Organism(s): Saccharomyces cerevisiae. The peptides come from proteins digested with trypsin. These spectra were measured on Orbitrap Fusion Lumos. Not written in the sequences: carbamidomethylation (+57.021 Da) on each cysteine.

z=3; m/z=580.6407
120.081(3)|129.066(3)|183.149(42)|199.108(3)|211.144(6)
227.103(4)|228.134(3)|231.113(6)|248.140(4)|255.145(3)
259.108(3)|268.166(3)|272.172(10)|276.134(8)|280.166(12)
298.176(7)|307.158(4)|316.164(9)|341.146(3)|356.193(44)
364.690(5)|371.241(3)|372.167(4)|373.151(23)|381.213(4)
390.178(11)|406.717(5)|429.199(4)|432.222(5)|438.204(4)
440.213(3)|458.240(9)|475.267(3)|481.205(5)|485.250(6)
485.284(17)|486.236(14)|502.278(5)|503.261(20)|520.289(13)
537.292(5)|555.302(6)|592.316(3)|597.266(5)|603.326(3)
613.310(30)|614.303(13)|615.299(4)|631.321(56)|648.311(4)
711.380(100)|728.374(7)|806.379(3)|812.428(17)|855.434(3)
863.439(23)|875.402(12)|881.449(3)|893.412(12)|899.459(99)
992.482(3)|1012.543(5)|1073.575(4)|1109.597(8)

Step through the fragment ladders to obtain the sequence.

The precursor at m/z 580.6407 with charge 3+ has a neutral mass of 1738.900 Da.

y series, reading in from the C-terminus, initial value water plus a proton (19.018):
y2 272.172: +253.154 = a gap that may be P + R (this step gives no order)
y3 371.241: +99.069 = V
y4 485.284: +114.043 = N
y6 711.380: +226.096 = a gap that may be E + P (this step gives no order)
y7 812.428: +101.048 = T
y8 899.459: +87.031 = S
y9 1012.543: +113.084 = L/I
y10 1109.597: +97.054 = P
What remains between the final y ion and the whole peptide (MH+)? 630.31 = residues left unassigned

Start at 1.007 (a proton) and follow the b series from the N-terminus:
b2 276.134: +275.127 = a gap that may be F + Q, or K + M(+15.99) (this step gives no order)
b3 390.178: +114.044 = N
b4 503.261: +113.083 = L/I
b5 631.321: +128.060 = Q
b6 728.374: +97.053 = P

Together the steps give [gap 275.127]NLQPLST[gap 226.096]NV[gap 253.154], with each open stretch written as its mass. Any L could be I.

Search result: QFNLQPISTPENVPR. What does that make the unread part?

QF weighs 275.127, for the gap of 275.127.
PE weighs 226.095, for the gap of 226.096.
PR weighs 253.154, for the gap of 253.154.
The peptide's calculated mass is 1738.900 Da.

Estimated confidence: 99%
Identified fragments:
272.172 → y(2)
371.241 → y(3)
485.284 → y(4)
711.380 → y(6)
356.193 → y(6)²⁺
812.428 → y(7)
406.717 → y(7)²⁺
899.459 → y(8)
1012.543 → y(9)
1109.597 → y(10)
555.302 → y(10)²⁺
276.134 → b(2)
390.178 → b(3)
503.261 → b(4)
631.321 → b(5)
728.374 → b(6)
255.145 → y(2)-NH3
881.449 → y(8)-H2O
259.108 → b(2)-NH3
372.167 → b(3)-H2O
373.151 → b(3)-NH3
485.250 → b(4)-H2O
486.236 → b(4)-NH3
613.310 → b(5)-H2O
248.140 → a(2)
475.267 → a(4)
603.326 → a(5)
183.149 → internal PI-CO
199.108 → internal TP
211.144 → internal PI
227.103 → internal PE
228.134 → internal NL
280.166 → internal PIS-H2O
298.176 → internal PIS
341.146 → internal PEN
440.213 → internal PENV
120.081 → imm(F)